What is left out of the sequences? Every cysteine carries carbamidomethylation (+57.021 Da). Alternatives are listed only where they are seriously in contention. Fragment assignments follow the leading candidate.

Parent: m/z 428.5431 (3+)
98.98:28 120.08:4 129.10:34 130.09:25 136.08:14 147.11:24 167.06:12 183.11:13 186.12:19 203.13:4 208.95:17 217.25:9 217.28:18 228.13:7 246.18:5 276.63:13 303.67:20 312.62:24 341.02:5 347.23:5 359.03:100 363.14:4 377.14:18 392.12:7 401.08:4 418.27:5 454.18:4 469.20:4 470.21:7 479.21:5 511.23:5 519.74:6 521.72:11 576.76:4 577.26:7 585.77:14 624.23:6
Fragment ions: 147.11 -> y1 | 246.18 -> y2 | 347.23 -> y3 | 418.27 -> y4 | 479.21 -> y9^2 | 585.77 -> y11^2 | 228.13 -> b2 | 624.23 -> b6 | 129.10 -> y1-18 | 130.09 -> y1-17 | 470.21 -> y9-18^2 | 519.74 -> y10-18^2 | 576.76 -> y11-18^2 | 577.26 -> y11-17^2
Proposed sequence: LNVSGDELATVK and a calcium ion in place of two protons (+37.947 Da), position not fixed by the fragments (good, 90%)
Neutral mass: 1282.607 Da

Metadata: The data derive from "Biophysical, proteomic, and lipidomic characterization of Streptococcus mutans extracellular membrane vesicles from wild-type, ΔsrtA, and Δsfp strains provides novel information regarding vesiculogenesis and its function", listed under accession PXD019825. Sample source (organism): Streptococcus mutans serotype C. Conditions of this sample: material: cytoplasmic membrane; medium: Terleckyj defined medium; genotype: wild type. Enzyme: trypsin. Mass spectrometer used: Q Exactive HF.